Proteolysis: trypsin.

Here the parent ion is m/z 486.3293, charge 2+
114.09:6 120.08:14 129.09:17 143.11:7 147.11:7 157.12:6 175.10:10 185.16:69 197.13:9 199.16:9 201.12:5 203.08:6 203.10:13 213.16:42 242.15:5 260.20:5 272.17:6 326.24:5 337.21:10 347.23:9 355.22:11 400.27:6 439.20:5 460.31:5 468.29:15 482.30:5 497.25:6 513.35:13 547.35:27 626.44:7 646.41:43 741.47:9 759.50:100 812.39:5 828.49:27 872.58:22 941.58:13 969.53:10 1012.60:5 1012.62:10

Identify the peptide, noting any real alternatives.
#1 VLLVSLSIK | near certain

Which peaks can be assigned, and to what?
y1 147.11
a2 185.16
internal-SL 201.12
b2 213.16
y2 260.20
b3 326.24
y3 347.23
y4 460.31
y5 547.35
y6 646.41
y7 759.50
y8 872.58

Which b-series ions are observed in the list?
b2 and b3.